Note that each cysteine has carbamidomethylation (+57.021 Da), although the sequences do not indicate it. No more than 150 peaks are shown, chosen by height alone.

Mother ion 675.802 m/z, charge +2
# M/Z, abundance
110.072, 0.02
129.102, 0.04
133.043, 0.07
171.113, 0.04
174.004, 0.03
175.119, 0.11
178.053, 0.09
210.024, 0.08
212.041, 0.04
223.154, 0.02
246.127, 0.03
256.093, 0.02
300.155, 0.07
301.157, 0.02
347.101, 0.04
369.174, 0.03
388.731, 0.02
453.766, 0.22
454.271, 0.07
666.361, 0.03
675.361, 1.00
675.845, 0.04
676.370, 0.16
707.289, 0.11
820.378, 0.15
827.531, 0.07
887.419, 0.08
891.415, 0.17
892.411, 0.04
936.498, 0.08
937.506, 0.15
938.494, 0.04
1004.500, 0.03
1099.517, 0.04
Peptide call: GECLAIDDSSQR
Est. probability: 0.90
Mods: only the fixed ones
Chemical formula: C52H87N17O23S
Calculated monoisotopic mass: 1349.5881 Da
Matched intensity: 25%
Bonds covered: 5 of 11
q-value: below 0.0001
Source protein: DUF2300 domain-containing protein (PA4488, Q9HVT3)
Location: 362-373
Organism: Pseudomonas aeruginosa
Residues whose order the peaks leave open: G1-C3, D7-Q11
Assigned peaks:
mz,ion
133.043,imm(C(cam))
175.119,y1
300.155,internal-AID
301.157,internal-AID M+1
347.101,b3
707.289,y6
820.378,y7
891.415,y8
892.411,y8 M+1
1004.500,y9

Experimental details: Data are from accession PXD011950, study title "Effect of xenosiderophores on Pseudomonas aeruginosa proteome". Organism of origin: Pseudomonas aeruginosa PAO1. The study asks how Pseudomonas aeruginosa changes its proteome when it senses siderophores made by other microbes (xenosiderophores). PAO1 was grown under iron starvation with or without different xenosiderophores, and cell lysates were analysed by shotgun proteomics in biological triplicates. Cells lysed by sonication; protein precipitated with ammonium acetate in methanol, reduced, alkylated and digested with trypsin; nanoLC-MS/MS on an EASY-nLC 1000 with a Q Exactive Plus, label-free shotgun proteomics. The sample: strain: PAO1; material: cell lysate; medium: iron-starvation medium. Cleaved with trypsin.